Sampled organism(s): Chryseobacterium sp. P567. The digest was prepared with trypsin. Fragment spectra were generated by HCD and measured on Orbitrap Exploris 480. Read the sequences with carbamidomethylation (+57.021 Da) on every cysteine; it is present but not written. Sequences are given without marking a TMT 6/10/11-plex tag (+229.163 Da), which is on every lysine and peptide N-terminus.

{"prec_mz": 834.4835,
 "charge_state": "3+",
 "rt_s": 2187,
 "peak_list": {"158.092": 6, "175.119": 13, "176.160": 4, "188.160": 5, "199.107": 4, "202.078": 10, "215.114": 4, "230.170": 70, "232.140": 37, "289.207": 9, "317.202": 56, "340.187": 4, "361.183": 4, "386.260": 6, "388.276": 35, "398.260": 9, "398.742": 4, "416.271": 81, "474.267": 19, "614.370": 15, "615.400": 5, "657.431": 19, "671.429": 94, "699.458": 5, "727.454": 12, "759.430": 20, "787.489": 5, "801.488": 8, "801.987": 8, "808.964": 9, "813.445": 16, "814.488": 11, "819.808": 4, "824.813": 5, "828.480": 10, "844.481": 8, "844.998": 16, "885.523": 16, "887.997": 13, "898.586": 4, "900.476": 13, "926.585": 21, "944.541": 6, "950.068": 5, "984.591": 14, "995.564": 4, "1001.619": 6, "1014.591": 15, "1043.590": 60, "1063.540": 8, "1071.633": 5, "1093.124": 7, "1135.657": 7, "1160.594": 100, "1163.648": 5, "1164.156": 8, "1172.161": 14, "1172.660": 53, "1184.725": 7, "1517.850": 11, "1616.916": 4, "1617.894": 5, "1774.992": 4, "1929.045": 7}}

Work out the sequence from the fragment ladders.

The 3+ precursor ion, m/z 834.4835, has neutral mass 2500.429 Da.

y-ion ladder, read starting at the C-terminus, from H2O plus a proton (19.018):
y1 175.119: +156.101 = R
y2 232.140: +57.021 = G
y3 361.183: +129.043 = E
y4 474.267: +113.084 = L/I
y ion 813.445: +339.178 = unidentified residues
y ion 900.476: +87.031 = S
y ion 1063.540: +163.064 = Y
y ion 1160.594: +97.054 = P
y ion 1517.850: +357.256 = K(+229.16)
y ion 1616.916: +99.066 = V
y ion 1774.992: +158.076 = a gap, perhaps A + S, or G + T
Remainder from the last y ion to MH+: 726.44 = unidentified residues

b series, read from the N-terminus, beginning at a proton (1.007):
b1 317.202: +316.195 = S with the terminal +229.16
b2 416.271: +99.069 = V
b4 614.370: +198.099 = a gap, perhaps P + T
b5 727.454: +113.084 = L/I
b6 814.488: +87.034 = S
b7 885.523: +71.035 = A
b8 984.591: +99.068 = V

That gives SV[198.099]LSAVKPYS[339.178]LEGR; these steps do not settle the rest. Read L as L or I.

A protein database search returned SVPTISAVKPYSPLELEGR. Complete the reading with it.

PT weighs 198.100, for the gap of 198.099.
PLE weighs 339.179, for the gap of 339.178.
The whole peptide comes to 2500.431 Da, against 2500.429 measured.

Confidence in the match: firm
What each peak is: 158.092 [y1-NH3], 175.119 [y1], 199.107 [int(PT)], 215.114 [y2-NH3], 230.170 [cleaved tag], 232.140 [y2], 289.207 [a1], 317.202 [b1], 340.187 [int(PLE)], 361.183 [y3], 388.276 [a2], 398.260 [b2-H2O], 416.271 [b2], 474.267 [y4], 614.370 [b4], 615.400 [int(SAVK)], 671.429 [b9 2+], 699.458 [a5], 727.454 [b5], 759.430 [y11 2+], 801.488 [b11 2+], 801.987 [b11 2+ M+1], 808.964 [y12 2+], 813.445 [y7], 814.488 [b6], 828.480 [precursor-H2O 3+], 844.481 [y13 2+], 844.998 [b12 2+], 885.523 [b7], 887.997 [y14 2+], 900.476 [y8], 944.541 [y15 2+], 950.068 [b14 2+], 984.591 [b8], 1014.591 [b15 2+], 1043.590 [y17 2+], 1063.540 [y9], 1093.124 [y18 2+], 1135.657 [b17 2+], 1160.594 [y10], 1164.156 [b18 2+], 1517.850 [y11], 1616.916 [y12], 1774.992 [y14]